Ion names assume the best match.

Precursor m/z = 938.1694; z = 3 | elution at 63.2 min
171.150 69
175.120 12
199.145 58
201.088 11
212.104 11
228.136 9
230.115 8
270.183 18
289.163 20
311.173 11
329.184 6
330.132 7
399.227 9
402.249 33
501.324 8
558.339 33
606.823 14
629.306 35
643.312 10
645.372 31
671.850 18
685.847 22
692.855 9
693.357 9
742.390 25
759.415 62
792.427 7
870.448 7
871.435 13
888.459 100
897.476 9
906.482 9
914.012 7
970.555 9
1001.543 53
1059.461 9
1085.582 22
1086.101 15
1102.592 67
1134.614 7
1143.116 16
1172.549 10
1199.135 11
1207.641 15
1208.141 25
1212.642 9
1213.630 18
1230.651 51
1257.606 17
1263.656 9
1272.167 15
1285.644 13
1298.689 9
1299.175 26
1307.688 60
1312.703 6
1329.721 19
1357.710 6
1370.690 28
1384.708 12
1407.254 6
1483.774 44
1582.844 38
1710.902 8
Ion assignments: y1 175.120, y2 289.163, y3 402.249, y5 558.339, y6 645.372, y7 759.415, y8 888.459, y9 1001.543, y10 1102.592, y11 1230.651, y12 1329.721, y16++ 914.012, y17++ 970.555, y20++ 1143.116, y21++ 1207.641, y22++ 1272.167, y23++ 1307.688, b2 199.145, b3 270.183, b4 399.227, b11 1257.606, b11++ 629.306, b12 1370.690, b12++ 685.847, b13 1483.774, b13++ 742.390, b14 1582.844, b15 1710.902, b16++ 906.482, y8-H2O 870.448, y8-NH3 871.435, y11-H2O 1212.642, y11-NH3 1213.630, y11-H2O++ 606.823, y12-NH3 1312.703, y22-NH3++ 1263.656, y23-NH3++ 1299.175, b16-H2O++ 897.476, a2 171.150, int. AE 201.088, int. QT-H2O 212.104, int. VQ 228.136, int. QT 230.115, int. VQT-H2O 311.173, int. VQT 329.184, int. AEE 330.132, y21++ iso1 1208.141
Candidate peptides:
1) VVAEEDTELRDLLVQTLENSGVLNR (very high)
Elemental formula: C119H202N34O44
Monoisotopic mass: 2811.4614 Da
Bond coverage: 19 of 24
Source protein: Centrosomal protein 43 (CEP43, O95684)
Species: Homo sapiens
Precursor neutral mass: 2811.486 Da

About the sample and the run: The sample was obtained from Homo sapiens. The peptide ions were fragmented by HCD.